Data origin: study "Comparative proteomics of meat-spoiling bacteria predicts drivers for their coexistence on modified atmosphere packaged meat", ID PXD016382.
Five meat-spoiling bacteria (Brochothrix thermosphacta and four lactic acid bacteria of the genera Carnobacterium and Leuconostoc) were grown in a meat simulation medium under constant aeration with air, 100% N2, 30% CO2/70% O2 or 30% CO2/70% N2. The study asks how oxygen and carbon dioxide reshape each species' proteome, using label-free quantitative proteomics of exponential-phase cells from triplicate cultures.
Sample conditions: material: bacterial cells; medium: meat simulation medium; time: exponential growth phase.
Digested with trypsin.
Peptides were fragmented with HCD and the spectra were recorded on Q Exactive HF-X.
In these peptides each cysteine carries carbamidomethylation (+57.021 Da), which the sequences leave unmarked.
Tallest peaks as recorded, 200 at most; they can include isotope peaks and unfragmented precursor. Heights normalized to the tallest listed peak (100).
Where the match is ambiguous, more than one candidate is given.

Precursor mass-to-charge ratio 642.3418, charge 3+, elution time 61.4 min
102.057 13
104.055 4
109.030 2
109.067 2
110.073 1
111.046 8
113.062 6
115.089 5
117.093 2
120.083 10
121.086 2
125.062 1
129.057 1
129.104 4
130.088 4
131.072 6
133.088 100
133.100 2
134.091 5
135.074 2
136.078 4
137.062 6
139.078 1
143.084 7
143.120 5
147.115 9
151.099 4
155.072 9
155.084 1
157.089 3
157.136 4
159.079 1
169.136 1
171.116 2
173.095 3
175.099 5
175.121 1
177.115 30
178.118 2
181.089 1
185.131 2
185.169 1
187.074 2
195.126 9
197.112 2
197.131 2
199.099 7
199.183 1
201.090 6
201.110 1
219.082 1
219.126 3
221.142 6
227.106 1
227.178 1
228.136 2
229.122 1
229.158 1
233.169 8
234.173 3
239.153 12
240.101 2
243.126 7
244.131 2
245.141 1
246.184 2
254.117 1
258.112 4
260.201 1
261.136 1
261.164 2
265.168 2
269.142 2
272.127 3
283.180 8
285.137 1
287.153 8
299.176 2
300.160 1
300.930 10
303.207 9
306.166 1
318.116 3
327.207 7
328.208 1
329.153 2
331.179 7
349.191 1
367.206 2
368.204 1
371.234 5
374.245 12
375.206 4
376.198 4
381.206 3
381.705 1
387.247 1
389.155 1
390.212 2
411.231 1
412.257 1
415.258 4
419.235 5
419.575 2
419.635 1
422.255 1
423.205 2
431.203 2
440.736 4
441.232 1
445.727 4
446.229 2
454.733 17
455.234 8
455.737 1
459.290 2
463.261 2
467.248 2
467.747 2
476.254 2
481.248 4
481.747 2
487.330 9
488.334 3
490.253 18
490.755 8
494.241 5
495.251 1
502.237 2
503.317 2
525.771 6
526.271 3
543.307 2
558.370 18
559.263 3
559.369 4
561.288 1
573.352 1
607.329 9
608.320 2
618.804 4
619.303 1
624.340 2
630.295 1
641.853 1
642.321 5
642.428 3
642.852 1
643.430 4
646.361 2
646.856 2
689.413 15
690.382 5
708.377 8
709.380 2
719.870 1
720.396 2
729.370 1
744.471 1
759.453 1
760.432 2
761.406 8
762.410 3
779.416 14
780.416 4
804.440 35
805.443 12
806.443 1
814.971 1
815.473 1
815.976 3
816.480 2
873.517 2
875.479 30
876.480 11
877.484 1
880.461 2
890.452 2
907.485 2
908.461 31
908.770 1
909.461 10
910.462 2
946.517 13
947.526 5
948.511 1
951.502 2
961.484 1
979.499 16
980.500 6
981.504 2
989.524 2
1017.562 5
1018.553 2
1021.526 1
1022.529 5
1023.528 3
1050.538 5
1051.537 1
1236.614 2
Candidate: N[Deamidated]GLHALTAEAAADMALAGVK (confidence 98%)
Mods: deamidation on N1 | Molecular formula: C82H137N23O28S | Mass error: +16.2 ppm | Share of listed intensity explained: 51% | Bonds covered: 16 of 19 | Taxon: Brochothrix thermosphacta | Residues whose order the peaks leave open: N1-H4
Explained peaks: [(804.440, "y8"), (908.461, "b9"), (875.479, "y9"), (490.253, "b10++"), (558.370, "y6"), (454.733, "b9++"), (979.499, "b10"), (689.413, "y7"), (779.416, "b8"), (946.517, "y10"), (102.057, "E immonium"), (805.443, "y8 13C"), (374.245, "y4"), (876.480, "y9 13C"), (909.461, "b9 13C"), (607.329, "b6"), (147.115, "y1"), (487.330, "y5"), (303.207, "y3"), (708.377, "b7"), (490.755, "b10++ 13C"), (761.406, "b8-H2O"), (455.234, "b9++ 13C"), (143.084, "internal AA"), (201.090, "internal AE"), (980.500, "b10 13C"), (525.771, "b11++"), (494.241, "b5"), (947.526, "y10 13C"), (1017.562, "y11"), (115.089, "internal AA-CO"), (143.120, "internal GL-CO"), (1050.538, "b11"), (258.112, "internal AAD"), (157.136, "internal AL-CO"), (618.804, "b13++"), (104.055, "M immonium"), (559.369, "y6 13C"), (445.727, "b9-H2O++"), (129.104, "y1-H2O"), (780.416, "b8 13C"), (130.088, "y1-NH3"), (481.248, "b10-H2O++"), (381.206, "b8-H2O++"), (173.095, "internal TA"), (762.410, "b8-H2O 13C"), (272.127, "internal AEA"), (318.116, "internal ADM"), (488.334, "y5 13C"), (526.271, "b11++ 13C"), (709.380, "b7 13C"), (185.131, "internal AL"), (187.074, "internal AD"), (951.502, "a10"), (228.136, "internal AGV"), (423.205, "b4"), (246.184, "y2"), (880.461, "a9"), (390.212, "b8++"), (1236.614, "b13"), (981.504, "b10 13C2"), (910.462, "b9 13C2"), (431.203, "internal DMAL"), (890.452, "b9-H2O"), (446.229, "b9-H2O++ 13C"), (481.747, "b10-H2O++ 13C"), (171.116, "internal GL"), (877.484, "y9 13C2"), (806.443, "y8 13C2"), (389.155, "internal AADM"), (229.158, "y2-NH3"), (455.737, "b9++ 13C2"), (254.117, "internal AEA-H2O"), (1051.537, "b11 13C"), (961.484, "b10-H2O"), (155.084, "internal TA-H2O"), (619.303, "b13++ 13C"), (381.705, "b8-H2O++ 13C"), (561.288, "b12++"), (110.073, "H immonium"), (159.079, "internal AD-CO")]